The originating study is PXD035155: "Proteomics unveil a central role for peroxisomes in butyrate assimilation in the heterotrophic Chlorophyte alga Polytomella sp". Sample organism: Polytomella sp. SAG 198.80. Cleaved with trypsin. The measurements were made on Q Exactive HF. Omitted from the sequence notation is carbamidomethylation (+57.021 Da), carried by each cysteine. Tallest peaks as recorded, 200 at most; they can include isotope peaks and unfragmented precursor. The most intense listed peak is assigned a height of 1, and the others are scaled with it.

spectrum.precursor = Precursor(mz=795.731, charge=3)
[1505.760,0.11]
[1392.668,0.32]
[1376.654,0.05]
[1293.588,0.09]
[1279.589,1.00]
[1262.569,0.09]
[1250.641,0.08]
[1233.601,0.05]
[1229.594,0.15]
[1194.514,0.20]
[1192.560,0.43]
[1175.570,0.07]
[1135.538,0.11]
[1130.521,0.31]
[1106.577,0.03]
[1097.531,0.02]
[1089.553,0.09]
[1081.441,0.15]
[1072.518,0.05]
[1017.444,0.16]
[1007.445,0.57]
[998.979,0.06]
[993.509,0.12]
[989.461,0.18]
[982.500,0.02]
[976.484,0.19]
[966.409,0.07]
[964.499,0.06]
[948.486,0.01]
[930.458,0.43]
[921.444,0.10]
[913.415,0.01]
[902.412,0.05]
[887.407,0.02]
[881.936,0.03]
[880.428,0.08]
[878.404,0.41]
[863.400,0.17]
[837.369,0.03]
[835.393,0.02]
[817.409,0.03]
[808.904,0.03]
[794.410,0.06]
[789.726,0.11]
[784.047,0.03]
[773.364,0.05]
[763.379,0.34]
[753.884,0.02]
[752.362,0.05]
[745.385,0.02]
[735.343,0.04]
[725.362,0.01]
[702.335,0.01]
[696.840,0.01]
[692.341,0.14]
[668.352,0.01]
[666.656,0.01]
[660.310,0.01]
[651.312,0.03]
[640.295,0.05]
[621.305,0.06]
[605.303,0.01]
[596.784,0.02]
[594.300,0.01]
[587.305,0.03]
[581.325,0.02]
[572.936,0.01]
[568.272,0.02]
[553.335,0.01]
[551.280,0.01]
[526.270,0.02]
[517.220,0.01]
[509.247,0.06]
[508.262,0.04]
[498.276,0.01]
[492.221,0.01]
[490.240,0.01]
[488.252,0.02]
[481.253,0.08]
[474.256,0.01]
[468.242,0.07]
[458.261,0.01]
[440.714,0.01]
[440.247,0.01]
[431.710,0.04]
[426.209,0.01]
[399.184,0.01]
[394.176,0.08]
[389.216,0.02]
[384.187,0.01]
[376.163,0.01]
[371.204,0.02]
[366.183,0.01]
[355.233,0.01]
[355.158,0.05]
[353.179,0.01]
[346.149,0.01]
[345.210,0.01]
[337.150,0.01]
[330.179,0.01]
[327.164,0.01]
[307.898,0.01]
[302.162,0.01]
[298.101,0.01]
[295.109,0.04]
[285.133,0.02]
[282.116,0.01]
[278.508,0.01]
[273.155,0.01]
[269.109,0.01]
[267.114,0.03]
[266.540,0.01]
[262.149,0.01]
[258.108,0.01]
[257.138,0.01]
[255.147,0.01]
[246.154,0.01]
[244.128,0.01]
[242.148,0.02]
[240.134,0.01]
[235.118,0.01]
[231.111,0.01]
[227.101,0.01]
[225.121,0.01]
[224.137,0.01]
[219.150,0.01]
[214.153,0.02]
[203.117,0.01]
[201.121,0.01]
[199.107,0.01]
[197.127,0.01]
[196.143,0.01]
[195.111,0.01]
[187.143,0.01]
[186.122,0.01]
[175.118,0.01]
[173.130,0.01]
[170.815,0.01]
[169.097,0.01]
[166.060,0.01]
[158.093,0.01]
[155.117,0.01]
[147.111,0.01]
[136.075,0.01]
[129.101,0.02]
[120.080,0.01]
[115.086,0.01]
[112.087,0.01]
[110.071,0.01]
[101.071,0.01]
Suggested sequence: none found
Precursor neutral mass: 2384.171 Da